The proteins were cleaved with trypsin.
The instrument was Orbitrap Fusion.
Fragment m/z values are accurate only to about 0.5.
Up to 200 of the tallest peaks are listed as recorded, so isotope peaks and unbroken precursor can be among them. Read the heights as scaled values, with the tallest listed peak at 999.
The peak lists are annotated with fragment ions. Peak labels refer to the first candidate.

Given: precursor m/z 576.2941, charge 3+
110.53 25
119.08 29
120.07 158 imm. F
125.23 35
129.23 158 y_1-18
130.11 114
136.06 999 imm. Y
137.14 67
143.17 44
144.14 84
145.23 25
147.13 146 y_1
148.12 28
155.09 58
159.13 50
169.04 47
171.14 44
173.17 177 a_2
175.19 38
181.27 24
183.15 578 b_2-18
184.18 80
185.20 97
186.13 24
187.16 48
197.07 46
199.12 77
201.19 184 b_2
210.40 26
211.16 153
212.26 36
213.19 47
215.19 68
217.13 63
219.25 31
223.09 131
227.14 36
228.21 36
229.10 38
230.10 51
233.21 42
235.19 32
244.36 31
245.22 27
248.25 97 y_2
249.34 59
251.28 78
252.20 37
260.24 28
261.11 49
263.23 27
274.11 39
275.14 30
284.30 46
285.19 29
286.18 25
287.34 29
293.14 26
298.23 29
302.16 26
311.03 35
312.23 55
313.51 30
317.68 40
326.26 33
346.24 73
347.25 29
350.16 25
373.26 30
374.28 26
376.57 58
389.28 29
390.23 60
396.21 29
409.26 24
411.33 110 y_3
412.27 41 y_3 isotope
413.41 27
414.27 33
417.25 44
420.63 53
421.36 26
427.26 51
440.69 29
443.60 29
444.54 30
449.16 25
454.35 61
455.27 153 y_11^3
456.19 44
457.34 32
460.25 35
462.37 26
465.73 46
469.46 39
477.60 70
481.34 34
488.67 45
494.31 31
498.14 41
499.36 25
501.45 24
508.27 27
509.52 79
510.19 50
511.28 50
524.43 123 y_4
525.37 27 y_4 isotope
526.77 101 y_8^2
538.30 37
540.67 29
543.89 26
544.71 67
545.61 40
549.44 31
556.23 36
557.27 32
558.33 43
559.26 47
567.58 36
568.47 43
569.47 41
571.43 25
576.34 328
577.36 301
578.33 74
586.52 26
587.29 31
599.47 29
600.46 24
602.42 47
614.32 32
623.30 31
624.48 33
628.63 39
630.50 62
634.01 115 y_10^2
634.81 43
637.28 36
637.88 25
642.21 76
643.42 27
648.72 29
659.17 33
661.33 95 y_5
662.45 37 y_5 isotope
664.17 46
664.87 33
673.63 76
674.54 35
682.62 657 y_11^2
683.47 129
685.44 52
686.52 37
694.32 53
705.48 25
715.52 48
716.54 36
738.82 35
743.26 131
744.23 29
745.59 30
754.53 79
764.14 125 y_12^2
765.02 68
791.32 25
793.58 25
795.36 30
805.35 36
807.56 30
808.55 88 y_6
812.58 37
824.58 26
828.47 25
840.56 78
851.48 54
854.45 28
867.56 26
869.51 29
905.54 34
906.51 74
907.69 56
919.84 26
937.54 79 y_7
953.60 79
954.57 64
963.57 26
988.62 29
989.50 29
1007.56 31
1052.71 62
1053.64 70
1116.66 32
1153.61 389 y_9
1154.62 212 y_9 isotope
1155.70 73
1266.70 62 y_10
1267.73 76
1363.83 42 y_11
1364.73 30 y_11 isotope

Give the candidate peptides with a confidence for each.
LSYPITDEFHLYTK
Conf.: almost certain